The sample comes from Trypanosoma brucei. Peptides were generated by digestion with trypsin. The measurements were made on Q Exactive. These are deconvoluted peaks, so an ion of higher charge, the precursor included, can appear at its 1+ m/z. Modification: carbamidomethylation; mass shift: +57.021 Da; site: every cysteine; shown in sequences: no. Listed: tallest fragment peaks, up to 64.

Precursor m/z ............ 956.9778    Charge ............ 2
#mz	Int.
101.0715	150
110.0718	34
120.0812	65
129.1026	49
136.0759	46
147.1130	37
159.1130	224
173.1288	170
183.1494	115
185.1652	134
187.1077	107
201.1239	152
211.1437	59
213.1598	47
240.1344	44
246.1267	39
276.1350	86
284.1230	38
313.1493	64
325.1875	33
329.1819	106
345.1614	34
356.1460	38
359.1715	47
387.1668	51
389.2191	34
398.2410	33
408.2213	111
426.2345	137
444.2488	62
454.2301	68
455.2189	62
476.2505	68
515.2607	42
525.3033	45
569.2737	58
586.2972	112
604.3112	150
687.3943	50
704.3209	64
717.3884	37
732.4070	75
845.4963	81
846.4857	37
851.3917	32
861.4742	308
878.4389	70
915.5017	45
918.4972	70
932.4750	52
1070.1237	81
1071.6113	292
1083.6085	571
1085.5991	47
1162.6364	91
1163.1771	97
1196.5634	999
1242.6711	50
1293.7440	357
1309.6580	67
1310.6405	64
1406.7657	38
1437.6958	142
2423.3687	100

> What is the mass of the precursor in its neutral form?
In daltons, 1911.941, from (m/z − 1.00728) × 2.

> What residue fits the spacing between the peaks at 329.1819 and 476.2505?
Peak-to-peak difference 147.0686; matches phenylalanine (F), residue mass 147.0684.

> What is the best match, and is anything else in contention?
SLQFGAIPTFFSYSYGK, probability 99%

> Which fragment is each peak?
101.0715: immonium Q
120.0812: immonium F
129.1026: y1-H2O+
136.0759: immonium Y
147.1130: y1+
173.1288: a2+
187.1077: y2-NH3+
201.1239: b2+
276.1350: internal-FGA
329.1819: b3+
389.2191: internal-LQF
454.2301: y4+
476.2505: b4+
515.2607: b5-H2O+
586.2972: b6-H2O+
604.3112: b6+
704.3209: y6+
717.3884: b7+
851.3917: y7+
915.5017: b9+
1196.5634: y10+
1309.6580: y11+
1437.6958: y13+

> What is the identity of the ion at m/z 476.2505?
m/z 476.2505: b4+, the first 4 residues (SLQF), charge 1+.

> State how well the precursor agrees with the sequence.
theoretical_mz=956.9776; error=+0.2 ppm.